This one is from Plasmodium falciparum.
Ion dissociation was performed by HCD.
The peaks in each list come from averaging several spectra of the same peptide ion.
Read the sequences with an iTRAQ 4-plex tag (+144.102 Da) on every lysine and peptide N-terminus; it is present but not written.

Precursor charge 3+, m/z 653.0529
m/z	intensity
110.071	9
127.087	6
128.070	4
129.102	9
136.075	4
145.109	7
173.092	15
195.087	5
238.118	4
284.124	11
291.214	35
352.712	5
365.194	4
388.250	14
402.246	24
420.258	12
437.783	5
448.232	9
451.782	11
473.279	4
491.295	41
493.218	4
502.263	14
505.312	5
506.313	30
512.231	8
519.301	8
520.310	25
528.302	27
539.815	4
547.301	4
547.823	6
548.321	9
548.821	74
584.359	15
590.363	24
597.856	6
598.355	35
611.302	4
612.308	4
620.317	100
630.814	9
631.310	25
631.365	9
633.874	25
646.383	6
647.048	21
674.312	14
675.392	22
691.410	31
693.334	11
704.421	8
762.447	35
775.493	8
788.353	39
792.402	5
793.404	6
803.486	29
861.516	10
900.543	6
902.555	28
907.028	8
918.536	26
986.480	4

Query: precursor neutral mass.
A neutral mass of 1956.137 Da follows from (m/z − 1.00728) × 3.

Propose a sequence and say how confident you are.
TKEGVVHGVATVAEK (99%)

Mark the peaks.
immonium H = 110.071; intact tag = 145.109; internal-AT = 173.092; internal-HG = 195.087; y1 = 291.214; b4²⁺ = 352.712; internal-HGVA = 365.194; b5²⁺ = 402.246; y2 = 420.258; b6²⁺ = 451.782; y3-H2O = 473.279; y3 = 491.295; y9-H2O²⁺ = 519.301; b7²⁺ = 520.310; y9²⁺ = 528.302; b8-H2O²⁺ = 539.815; b8²⁺ = 548.821; y4 = 590.363; b9²⁺ = 598.355; b10²⁺ = 633.874; p-H2O³⁺ = 647.048; b11-H2O²⁺ = 675.392; y5 = 691.410; b4 = 704.421; y6 = 762.447; a5 = 775.493; b5 = 803.486; y7 = 861.516; b6 = 902.555; y8 = 918.536

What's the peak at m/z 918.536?
The peak at m/z 918.536 is assigned to y8, which represents the last 8 residues (GVATVAEK), charge 1+.

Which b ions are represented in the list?
b4, b5, b6, b7, b8, b9 and b10.

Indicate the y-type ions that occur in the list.
y1, y2, y3, y4, y5, y6, y7, y8 and y9.